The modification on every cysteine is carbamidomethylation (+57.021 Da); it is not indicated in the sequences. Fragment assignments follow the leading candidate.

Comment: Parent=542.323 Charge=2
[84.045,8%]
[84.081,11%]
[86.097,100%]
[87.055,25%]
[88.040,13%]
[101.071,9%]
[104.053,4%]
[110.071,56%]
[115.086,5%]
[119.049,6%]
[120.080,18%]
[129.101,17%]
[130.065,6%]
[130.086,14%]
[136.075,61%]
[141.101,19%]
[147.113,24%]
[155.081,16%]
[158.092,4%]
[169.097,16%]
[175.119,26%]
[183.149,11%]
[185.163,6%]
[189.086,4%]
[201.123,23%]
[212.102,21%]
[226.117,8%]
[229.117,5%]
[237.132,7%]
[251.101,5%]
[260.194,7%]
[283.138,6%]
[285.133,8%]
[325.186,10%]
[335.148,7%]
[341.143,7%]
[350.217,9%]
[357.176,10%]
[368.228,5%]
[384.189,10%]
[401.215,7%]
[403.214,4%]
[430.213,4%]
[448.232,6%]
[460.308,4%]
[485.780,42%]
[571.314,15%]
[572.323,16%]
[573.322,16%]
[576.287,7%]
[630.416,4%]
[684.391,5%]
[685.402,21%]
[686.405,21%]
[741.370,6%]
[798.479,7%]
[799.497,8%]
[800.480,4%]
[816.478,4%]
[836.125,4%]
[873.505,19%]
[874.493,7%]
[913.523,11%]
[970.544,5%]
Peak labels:
84.081 → Imm-K-NH3
86.097 → Imm-L/I
88.040 → Imm-D
129.101 → y1-H2O
130.086 → y1-NH3
147.113 → y1
183.149 → a2
226.117 → internal PGA
260.194 → y2
341.143 → internal PGAD
357.176 → internal ADGL
460.308 → y4
485.780 → y10++
630.416 → y6
798.479 → y8-H2O
816.478 → y8
873.505 → y9
970.544 → y10
Candidates, best first: {"LPGADGLTVLK": "99%"}
Mods: none
Elemental formula: C49H86N12O15
Monoisotopic mass: 1082.6336 Da
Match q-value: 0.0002
Source protein: Sigma-54 dependent transcriptional regulator (NITMOv2_3630, A0A0K2GHD4)
Protein's organism: Nitrospira moscoviensis

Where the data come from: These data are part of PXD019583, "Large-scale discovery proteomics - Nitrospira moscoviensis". Taxonomy: Nitrospira moscoviensis. Sample details: run type: fraction series; strain: M-1; genome: NZ_CP011801.1; material: cells; medium: NOB mineral salts medium with nitrite; setting: membrane bioreactor, steady state; extract: soluble protein fraction, high pH reversed-phase fractionated; fraction: high pH fraction 8. The digesting enzyme was trypsin. Mass spectrometer: Q Exactive.